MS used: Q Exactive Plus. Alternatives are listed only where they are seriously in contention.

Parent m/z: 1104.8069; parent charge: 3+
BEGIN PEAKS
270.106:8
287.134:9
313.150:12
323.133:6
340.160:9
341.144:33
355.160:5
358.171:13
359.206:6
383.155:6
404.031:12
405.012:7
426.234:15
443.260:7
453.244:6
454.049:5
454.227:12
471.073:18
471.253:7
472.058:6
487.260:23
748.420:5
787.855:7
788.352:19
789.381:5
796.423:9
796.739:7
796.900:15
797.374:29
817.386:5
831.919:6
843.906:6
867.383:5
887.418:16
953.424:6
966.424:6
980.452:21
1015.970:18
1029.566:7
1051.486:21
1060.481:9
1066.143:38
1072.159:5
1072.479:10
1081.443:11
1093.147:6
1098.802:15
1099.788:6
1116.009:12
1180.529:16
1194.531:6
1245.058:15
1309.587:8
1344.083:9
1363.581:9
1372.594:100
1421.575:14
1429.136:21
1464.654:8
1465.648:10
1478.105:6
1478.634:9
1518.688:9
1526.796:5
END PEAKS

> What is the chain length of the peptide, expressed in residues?
31 amino acid residues.

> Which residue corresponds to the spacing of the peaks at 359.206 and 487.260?
It works out to 128.054, which fits glutamine (Q) (residue mass 128.059).

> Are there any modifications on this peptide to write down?
Yes, it bears phosphorylation on S7.

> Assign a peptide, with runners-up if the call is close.
QGTAIGS[Phospho]EEEEAAGESGPRELSTEQSDQPSR (99%)

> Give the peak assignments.
270.106 = b3-NH3; 287.134 = b3; 313.150 = QPS internal; 340.160 = b4-H2O; 341.144 = b4-NH3; 358.171 = b4; 359.206 = y3; 443.260 = a5; 453.244 = b5-H2O; 454.227 = b5-NH3; 471.253 = b5; 487.260 = y4; 817.386 = y7; 843.906 = y15^2; 887.418 = y16^2; 980.452 = y18^2; 1015.970 = y19^2; 1051.486 = y20^2; 1072.159 = prec-H3PO4^3; 1072.479 = prec-H3PO4^3 M+1; 1081.443 = b21-NH3^2; 1098.802 = prec-H2O^3; 1116.009 = y21^2; 1180.529 = y22^2; 1245.058 = y23^2; 1309.587 = y24^2; 1344.083 = y25-H3PO4^2; 1372.594 = y26-H3PO4^2; 1421.575 = y26^2; 1429.136 = y27-H3PO4^2; 1464.654 = y28-H3PO4^2; 1478.105 = y27^2

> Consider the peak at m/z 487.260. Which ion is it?
m/z: 487.260 | Ion: y4 | Description: the last 4 residues (QPSR), charge 1+

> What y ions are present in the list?
y3, y4, y7, y15, y16, y18, y19, y20, y21, y22, y23, y24, y26 and y27.

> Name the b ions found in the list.
b3, b4 and b5.